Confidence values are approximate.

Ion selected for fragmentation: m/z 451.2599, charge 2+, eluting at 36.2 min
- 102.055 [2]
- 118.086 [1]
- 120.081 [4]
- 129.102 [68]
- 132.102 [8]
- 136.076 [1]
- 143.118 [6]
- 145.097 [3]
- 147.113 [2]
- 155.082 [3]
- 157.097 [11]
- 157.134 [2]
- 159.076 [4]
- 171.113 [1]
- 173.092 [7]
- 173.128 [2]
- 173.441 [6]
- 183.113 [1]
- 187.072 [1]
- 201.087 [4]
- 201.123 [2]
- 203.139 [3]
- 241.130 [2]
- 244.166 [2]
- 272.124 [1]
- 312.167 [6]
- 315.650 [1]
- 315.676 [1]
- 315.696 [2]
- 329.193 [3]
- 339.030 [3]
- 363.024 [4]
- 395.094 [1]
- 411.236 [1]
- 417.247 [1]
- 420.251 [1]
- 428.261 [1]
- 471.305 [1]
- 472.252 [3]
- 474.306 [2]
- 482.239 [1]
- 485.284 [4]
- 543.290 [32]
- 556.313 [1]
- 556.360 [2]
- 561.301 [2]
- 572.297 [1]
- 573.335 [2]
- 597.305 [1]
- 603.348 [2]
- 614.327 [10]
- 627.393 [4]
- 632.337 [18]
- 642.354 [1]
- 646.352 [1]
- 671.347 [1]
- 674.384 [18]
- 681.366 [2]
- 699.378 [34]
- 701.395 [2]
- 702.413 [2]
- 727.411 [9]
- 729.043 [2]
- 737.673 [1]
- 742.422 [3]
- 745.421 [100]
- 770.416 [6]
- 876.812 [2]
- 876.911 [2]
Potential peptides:
1. GVATRVDAI	very strong
PTMs: none
Formula: C38H68N12O13
Bonds covered: 6 of 8
From protein: Mucin-16 (MUC16, Q8WXI7)
Measured neutral mass: 900.505 Da
Residues the ladder does not order: G1-V2, V6-D7
Ions assigned: a2 129.10, y1 132.10, internal VA-28 143.12, internal AT-28 145.10, internal AT-18 155.08, b2 157.10, internal DA-28 159.08, internal VA 171.11, internal AT 173.09, internal DA 187.07, y2 203.14, internal ATR 329.19, internal VATR 428.26, internal TRVD 472.25, b5 485.28, y5-17 556.31, y5 573.34, y6 674.38, b7-18 681.37, b7 699.38, y7-18 727.41, a8 742.42, y7 745.42, b8 770.42

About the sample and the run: Source species: Homo sapiens. Which protease was used? None; the peptides were measured undigested. Analysis was carried out on Orbitrap Fusion.